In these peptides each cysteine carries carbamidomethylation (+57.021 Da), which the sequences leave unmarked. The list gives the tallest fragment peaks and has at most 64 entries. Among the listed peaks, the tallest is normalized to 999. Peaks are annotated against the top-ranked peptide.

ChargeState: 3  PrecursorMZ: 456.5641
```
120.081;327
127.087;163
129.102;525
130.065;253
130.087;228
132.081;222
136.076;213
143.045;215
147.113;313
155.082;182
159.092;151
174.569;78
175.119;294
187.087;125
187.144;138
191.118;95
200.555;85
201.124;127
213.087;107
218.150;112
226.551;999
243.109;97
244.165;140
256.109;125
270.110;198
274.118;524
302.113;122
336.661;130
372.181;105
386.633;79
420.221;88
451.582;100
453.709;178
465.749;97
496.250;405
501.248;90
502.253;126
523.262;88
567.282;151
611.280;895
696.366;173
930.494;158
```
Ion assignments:
y1 +K	147.11
y2 +A	218.15
y6	696.37
y8 +PH	930.49
y8^2	465.75
b2 +PG	155.08
b7^2	336.66
b8^2 +A	372.18
b9^2 +Y	453.71
y1-H2O	129.10
y1-NH3	130.09
y2-NH3	201.12
a2	127.09
internal GPD	270.11
imm(Y)	136.08
Top hit: PGPDAPHAYMLAK (prob. 98%)
Modifications: none
Calculated mass: 1366.6704 Da
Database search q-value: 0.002
Precursor neutral mass: 1366.670 Da
Peptide ends: one end was not made by the enzyme
Residues whose order the peaks leave open: P1-G2, P3-A5, P6-H7, M10-L11

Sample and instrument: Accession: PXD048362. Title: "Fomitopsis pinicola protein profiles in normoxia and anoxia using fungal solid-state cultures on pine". This one is from Fomitopsis pinicola. Digestion enzyme: trypsin. These spectra were measured on Orbitrap Exploris 480.